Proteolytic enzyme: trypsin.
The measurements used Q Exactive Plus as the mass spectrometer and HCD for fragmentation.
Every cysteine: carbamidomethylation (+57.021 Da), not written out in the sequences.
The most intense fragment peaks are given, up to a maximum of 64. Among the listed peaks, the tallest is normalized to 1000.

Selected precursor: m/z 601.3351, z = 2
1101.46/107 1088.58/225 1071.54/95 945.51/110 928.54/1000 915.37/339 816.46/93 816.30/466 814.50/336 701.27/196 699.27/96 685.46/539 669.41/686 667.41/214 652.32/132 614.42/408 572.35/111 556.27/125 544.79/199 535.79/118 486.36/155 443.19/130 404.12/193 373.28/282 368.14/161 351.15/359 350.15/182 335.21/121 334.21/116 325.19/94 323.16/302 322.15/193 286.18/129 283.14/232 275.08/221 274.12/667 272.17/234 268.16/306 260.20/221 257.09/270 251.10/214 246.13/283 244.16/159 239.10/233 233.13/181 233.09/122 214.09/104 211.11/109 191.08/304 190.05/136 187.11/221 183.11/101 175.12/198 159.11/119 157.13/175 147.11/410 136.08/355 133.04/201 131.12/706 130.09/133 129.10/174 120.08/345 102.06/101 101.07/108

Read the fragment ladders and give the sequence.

Precursor m/z 601.3351 at 2+ works out to 1200.656 Da neutral mass.

y series, read from the C-terminus, starting from water plus a proton (19.018):
y1 147.11: +128.09 = K
y2 260.20: +113.09 = L/I
y3 373.28: +113.08 = L/I
y4 486.36: +113.08 = L/I
y? 614.42: +128.06 = perhaps Q, or A + G (order unknown)
y? 685.46: +71.04 = A
y? 814.50: +129.04 = E
y? 928.54: +114.04 = N
y? 1088.58: +160.04 = C(+57.02)
Gap between the last y ion and the whole peptide (MH+): 113.08 = L/I

Partial sequence: LCNEA(128.06 Da)LLLK. Read L as L or I.

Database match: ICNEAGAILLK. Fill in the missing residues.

128.06 Da is GA, whose residues add up to 128.059.
Whole peptide: calculated 1200.654 Da, measured 1200.656.

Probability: 99%
Annotated peaks:
102.06	E immonium
129.10	y1-H2O
130.09	y1-NH3
133.04	C(cam) immonium
147.11	y1
246.13	a2
260.20	y2
274.12	b2
373.28	y3
404.12	internal CNE
486.36	y4
535.79	y10-H2O²⁺
544.79	y10²⁺
614.42	y6
685.46	y7
699.27	b7-NH3
814.50	y8
928.54	y9
1071.54	y10-NH3
1088.58	y10